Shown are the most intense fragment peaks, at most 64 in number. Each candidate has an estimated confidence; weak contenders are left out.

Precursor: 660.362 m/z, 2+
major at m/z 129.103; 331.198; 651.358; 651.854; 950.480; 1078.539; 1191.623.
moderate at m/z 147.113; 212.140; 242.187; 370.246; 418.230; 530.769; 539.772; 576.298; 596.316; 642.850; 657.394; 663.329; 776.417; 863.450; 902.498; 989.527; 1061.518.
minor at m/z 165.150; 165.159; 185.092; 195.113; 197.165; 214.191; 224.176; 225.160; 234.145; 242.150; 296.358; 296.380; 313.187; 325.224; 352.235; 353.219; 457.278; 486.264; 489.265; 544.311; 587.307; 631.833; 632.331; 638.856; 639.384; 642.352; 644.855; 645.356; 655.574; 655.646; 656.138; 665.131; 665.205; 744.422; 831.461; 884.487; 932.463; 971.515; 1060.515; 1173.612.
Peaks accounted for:
147.113 → y(1)
234.145 → y(2)
331.198 → y(3)
418.230 → y(4)
489.265 → y(5)
576.298 → y(6)
663.329 → y(7)
776.417 → y(8)
863.450 → y(9)
950.480 → y(10)
1078.539 → y(11)
539.772 → y(11)^2
1191.623 → y(12)
596.316 → y(12)^2
242.187 → b(2)
370.246 → b(3)
457.278 → b(4)
544.311 → b(5)
657.394 → b(6)
744.422 → b(7)
831.461 → b(8)
902.498 → b(9)
989.527 → b(10)
1173.612 → b(12)
587.307 → b(12)^2
129.103 → y(1)-H2O
313.187 → y(3)-H2O
932.463 → y(10)-H2O
1061.518 → y(11)-NH3
530.769 → y(11)-H2O^2
224.176 → b(2)-H2O
225.160 → b(2)-NH3
352.235 → b(3)-H2O
353.219 → b(3)-NH3
639.384 → b(6)-H2O
884.487 → b(9)-H2O
971.515 → b(10)-H2O
486.264 → b(10)-H2O^2
214.191 → a(2)
651.358 → prec-H2O^2
651.854 → prec-NH3^2
185.092 → int(SP)
242.150 → int(IQ)
Plausible peptides:
* KIQSSLSSASPSK [very strong]
Mods: none
Cleavages seen: 12 of 12
Observed mass: 1318.709 Da
Residues the ladder does not order: none

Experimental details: Sample details: run type: standard. Fragmentation used: HCD. Origin: chemical peptide synthesis.